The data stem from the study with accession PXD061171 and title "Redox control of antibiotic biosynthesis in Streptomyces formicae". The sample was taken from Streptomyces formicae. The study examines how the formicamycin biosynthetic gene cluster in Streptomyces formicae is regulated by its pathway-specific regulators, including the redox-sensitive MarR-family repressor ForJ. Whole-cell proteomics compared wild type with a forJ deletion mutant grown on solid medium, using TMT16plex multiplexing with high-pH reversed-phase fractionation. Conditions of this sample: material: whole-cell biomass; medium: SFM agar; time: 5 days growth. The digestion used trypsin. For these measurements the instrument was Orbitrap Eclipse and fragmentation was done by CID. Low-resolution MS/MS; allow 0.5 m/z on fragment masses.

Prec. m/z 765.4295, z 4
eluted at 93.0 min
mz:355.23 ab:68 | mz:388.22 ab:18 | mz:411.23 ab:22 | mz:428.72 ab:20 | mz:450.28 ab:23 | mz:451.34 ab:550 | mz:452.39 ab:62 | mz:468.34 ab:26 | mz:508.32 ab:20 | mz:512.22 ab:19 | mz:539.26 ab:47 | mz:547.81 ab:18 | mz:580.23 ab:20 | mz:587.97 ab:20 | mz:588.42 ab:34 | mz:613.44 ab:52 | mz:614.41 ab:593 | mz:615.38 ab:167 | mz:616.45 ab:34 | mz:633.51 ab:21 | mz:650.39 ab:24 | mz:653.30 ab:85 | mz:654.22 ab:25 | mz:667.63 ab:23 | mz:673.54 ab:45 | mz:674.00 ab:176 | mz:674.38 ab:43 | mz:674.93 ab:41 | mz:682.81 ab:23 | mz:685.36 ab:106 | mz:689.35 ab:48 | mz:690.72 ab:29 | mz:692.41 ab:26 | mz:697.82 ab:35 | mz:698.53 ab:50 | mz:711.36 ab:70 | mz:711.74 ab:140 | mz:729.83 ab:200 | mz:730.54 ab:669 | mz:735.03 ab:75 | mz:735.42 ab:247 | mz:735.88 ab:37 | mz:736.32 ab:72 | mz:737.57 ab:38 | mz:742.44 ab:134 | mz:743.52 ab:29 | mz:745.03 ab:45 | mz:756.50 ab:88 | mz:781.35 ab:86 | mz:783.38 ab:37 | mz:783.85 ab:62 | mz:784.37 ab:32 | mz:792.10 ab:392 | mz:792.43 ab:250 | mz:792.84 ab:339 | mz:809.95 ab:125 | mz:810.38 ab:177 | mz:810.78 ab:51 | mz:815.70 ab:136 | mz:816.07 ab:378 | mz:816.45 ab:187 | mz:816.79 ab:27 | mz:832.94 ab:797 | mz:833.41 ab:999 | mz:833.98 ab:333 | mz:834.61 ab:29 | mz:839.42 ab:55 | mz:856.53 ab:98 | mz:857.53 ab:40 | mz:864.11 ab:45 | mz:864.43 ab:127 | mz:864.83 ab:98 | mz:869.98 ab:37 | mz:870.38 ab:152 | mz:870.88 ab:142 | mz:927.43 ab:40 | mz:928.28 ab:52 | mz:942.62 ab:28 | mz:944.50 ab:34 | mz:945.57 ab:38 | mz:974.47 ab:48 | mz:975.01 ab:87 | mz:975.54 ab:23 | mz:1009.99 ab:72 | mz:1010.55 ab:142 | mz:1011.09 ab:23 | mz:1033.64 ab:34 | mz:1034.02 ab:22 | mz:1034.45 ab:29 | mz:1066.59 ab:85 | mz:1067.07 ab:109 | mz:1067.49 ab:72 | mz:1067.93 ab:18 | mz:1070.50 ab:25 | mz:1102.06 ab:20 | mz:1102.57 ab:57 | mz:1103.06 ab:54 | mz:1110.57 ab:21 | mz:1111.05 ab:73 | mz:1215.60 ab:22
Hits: {"[TMTpro]-GPLLIVSGSHDNAVPWALANGAYK[TMTpro]": 0.99}
Modifications: a TMTpro tag on the N-terminus and a TMTpro tag on K24
Calculated monoisotopic mass: 3057.6897 Da
Mass error: -0.3 ppm
Share of listed intensity explained: 32%
Bonds covered: 9 of 23
Protein's organism: Streptomyces formicae
Measured neutral mass: 3057.689 Da
Assignments: 451.34 -> y_1, 452.39 -> y_1 isotope, 614.41 -> y_2, 615.38 -> y_2 isotope, 685.36 -> y_3 or b_4, 742.44 -> y_4, 743.52 -> y_4 isotope, 792.10 -> y_20 3+, 833.41 -> b_14 2+, 856.53 -> y_5, 857.53 -> y_5 isotope, 927.43 -> y_6, 975.01 -> b_16 2+, 1010.55 -> b_17 2+, 1067.07 -> b_18 2+